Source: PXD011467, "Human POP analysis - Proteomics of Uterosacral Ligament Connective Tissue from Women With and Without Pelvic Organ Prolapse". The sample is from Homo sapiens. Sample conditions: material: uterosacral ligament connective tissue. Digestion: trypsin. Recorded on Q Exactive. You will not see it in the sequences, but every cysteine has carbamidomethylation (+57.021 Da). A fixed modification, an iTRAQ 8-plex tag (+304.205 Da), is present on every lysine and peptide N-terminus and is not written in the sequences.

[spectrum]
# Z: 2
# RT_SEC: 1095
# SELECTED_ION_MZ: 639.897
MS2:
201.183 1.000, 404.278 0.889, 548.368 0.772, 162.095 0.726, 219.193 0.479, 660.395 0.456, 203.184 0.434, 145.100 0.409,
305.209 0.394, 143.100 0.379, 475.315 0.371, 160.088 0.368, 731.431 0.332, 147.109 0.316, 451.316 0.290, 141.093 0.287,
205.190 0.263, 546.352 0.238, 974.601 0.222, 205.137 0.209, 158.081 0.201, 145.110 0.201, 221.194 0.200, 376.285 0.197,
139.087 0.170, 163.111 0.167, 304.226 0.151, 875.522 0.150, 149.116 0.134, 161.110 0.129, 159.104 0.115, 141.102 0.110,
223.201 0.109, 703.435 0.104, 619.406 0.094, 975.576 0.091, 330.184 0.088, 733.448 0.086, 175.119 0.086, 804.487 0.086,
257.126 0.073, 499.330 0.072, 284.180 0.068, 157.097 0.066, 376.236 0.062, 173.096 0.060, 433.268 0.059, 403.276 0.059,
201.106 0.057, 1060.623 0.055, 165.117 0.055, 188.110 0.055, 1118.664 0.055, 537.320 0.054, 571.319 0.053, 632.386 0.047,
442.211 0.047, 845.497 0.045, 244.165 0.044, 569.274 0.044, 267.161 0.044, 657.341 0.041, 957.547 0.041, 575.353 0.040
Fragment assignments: tag ion = 305.21; a1 = 376.29; b1 = 404.28; y1 = 451.32; b2 = 475.32; b3 = 546.35; y2 = 548.37; y3 = 619.41; b4 = 660.40; a5 = 703.44; b5 = 731.43; y4 = 733.45; y5 = 804.49; y6 = 875.52
Peptide matches:
- VAANAPK (prob. 0.99)
Modifications: only the fixed ones
Share of listed intensity explained: 35%
Backbone bonds with an ion: 6 of 6
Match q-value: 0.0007
Protein match: Clathrin heavy chain 1 (CLTC, Q00610)
Location: 383-389
Precursor neutral mass: 1277.779 Da
Residues whose order the peaks leave open: none